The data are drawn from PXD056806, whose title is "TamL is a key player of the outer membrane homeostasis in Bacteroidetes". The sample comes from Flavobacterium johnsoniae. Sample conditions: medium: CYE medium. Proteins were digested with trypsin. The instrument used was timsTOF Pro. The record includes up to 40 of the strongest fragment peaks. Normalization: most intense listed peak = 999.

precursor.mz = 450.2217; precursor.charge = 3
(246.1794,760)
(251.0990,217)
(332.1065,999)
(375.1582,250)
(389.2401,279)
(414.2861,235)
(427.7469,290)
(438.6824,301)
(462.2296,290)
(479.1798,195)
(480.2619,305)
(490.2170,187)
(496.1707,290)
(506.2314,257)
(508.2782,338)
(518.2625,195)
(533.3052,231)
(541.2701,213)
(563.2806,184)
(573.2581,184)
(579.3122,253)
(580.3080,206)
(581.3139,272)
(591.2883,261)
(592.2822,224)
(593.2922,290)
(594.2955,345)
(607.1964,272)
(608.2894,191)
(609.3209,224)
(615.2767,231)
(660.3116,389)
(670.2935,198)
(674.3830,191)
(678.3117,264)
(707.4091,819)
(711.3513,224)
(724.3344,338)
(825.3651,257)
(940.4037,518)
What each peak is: 246.1794 is y(2), 251.0990 is b(2), 332.1065 is internal-SED, 427.7469 is y(7)^2, 479.1798 is internal-SEDF, 508.2782 is y(4), 541.2701 is y(9)-NH3^2, 579.3122 is y(5), 593.2922 is y(10)^2, 707.4091 is y(6)
Proposed peptides:
- YSEDFKAFDVK [99%]
Formula: C63H89N13O20 | Calculated monoisotopic mass: 1347.6347 Da | Mass error: +6.4 ppm | Taxon: Flavobacterium johnsoniae | Precursor neutral mass: 1347.643 Da